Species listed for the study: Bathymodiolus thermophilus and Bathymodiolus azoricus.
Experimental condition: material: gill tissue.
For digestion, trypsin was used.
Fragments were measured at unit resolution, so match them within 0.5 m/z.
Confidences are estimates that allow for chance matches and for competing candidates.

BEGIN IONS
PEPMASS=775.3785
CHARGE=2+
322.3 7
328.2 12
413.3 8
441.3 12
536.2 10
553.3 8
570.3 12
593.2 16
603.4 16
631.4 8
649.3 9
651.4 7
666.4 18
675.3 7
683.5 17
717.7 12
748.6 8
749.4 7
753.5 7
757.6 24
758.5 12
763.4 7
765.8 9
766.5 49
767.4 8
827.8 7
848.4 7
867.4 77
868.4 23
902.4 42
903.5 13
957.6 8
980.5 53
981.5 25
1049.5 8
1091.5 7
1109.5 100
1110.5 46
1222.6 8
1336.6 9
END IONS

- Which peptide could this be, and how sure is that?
  VNNIEITDDDVFR, firm, 99%

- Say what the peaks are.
  322.3 → y2
536.2 → y4
651.4 → y5
867.4 → y7
980.5 → y8
1109.5 → y9
1222.6 → y10
1336.6 → y11
328.2 → b3
441.3 → b4
570.3 → b5
683.5 → b6
1091.5 → y9-H2O
553.3 → b5-NH3
666.4 → b6-NH3
413.3 → a4
868.4 → y7 iso1
981.5 → y8 iso1
1110.5 → y9 iso1